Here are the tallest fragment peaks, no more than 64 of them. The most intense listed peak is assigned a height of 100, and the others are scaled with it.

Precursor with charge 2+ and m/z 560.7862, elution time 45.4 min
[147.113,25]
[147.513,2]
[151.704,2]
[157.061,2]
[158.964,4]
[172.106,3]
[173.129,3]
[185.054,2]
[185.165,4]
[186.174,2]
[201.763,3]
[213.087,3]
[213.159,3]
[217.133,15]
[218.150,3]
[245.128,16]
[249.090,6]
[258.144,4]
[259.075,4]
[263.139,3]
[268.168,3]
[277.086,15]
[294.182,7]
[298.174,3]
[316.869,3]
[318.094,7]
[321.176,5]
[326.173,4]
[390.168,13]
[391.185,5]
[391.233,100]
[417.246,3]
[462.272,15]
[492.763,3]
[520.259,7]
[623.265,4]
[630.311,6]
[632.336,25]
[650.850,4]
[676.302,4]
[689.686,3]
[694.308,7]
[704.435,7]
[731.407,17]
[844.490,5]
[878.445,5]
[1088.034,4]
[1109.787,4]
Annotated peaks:
y1: 147.113
y4: 417.246
y6: 632.336
y7: 731.407
y8: 844.490
b2: 277.086
b3: 390.168
y2-NH3: 258.144
b2-CH4SO: 213.087
b2-H2O: 259.075
b3-CH4SO: 326.173
a2: 249.090
Candidates, best first: {"M(ox)ELVSQAAQK": "secure, 99%"}
Modifications: oxidation on M1; Chemical formula: C46H81N13O17S; Calculated mass: 1119.5594 Da; Precursor mass error: -1.4 ppm; Bonds covered: 5 of 9; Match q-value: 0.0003

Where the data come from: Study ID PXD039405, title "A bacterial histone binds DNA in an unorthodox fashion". The study tests whether the histone-fold protein Bd0055 is an abundant chromatin component in the predatory bacterium Bdellovibrio bacteriovorus. Label-free proteomics was done on whole cell extracts of attack-phase cells and on sucrose-gradient fractions (soluble top fraction versus nucleoid fraction) to measure protein abundance and nucleoid enrichment. This deposit holds whole cell extract runs and top-fraction runs, each in duplicate. Sample details: organism: Bdellovibrio bacteriovorus; material: cells; extract: whole cell extract; method: Q Exactive, HCD, 120 min gradient. Protease for the digest: trypsin. These are HCD spectra.